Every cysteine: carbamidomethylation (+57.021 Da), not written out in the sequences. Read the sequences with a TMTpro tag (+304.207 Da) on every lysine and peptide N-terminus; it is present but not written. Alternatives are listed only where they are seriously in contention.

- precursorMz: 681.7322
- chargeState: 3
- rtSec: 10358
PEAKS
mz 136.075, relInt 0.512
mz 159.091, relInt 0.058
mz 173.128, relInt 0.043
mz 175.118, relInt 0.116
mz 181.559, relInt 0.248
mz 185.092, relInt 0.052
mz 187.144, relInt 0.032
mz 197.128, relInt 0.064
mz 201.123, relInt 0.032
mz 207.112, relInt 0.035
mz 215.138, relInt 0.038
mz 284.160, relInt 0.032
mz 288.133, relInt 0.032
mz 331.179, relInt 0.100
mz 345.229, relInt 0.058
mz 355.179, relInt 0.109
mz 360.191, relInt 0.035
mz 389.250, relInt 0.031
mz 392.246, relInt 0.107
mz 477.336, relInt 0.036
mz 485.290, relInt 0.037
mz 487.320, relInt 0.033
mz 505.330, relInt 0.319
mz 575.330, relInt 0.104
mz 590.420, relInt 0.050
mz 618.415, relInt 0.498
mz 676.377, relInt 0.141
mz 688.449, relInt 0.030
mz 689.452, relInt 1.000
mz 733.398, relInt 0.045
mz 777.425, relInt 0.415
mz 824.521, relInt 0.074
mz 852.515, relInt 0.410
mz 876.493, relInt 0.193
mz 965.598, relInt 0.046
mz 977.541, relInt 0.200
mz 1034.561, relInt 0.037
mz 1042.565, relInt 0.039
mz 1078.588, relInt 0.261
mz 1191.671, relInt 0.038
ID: SLIAYLTTVTTWTIR (0.99)
Modified residues: only the fixed ones
Chemical formula: C89[13C]7H156N20[15N]2O26
Precursor mass error: +0.5 ppm
Share of listed intensity explained: 85%
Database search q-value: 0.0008
Order not fixed by the main ion series: T13-I14
Fragment annotation: 689.45: b4; 136.08: Y immonium; 618.42: b3; 777.43: y6; 852.52: b5; 505.33: b2; 1078.59: y9; 977.54: y8; 876.49: y7; 676.38: y5; 175.12: y1; 392.25: b1; 575.33: y4; 824.52: a5; 197.13: internal LT-H2O; 159.09: W immonium; 590.42: a3; 965.60: b6; 173.13: internal TV-CO; 1191.67: y10; 215.14: internal LT; 477.34: a2; 487.32: b2-H2O; 288.13: internal TW; 187.14: internal LT-CO; 201.12: internal TV; 389.25: y3

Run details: organism=Homo sapiens. Proteolytic enzyme: trypsin. Measured on Orbitrap Eclipse (HCD).